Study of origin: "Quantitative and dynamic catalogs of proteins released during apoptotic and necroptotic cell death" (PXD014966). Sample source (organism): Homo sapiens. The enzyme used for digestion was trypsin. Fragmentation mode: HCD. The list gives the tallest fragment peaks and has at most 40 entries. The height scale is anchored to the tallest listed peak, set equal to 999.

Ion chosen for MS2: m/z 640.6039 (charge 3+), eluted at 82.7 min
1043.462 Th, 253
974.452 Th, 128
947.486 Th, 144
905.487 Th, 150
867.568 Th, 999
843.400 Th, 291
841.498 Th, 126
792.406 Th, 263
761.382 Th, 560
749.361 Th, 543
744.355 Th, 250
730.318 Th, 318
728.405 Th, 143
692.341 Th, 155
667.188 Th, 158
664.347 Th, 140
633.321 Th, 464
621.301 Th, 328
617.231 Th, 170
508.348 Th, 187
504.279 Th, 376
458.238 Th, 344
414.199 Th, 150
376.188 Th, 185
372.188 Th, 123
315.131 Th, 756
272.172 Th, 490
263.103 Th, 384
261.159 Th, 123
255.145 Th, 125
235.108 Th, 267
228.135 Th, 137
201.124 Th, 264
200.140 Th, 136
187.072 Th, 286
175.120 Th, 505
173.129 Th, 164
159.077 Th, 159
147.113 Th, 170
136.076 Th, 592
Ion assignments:
- 175.12: y1 +R
- 272.17: y2 +P
- 458.24: y4 +GE
- 621.30: y5 +Y
- 692.34: y6 +A
- 749.36: y7 +G
- 667.19: b6
- 255.15: y2-NH3
- 136.08: Y immonium
First choice: GNEAELYIDIGAYGEPR + an iron(III) ion in place of three protons (+52.911 Da) (site open) [0.40]
Neutral mass: 1918.790 Da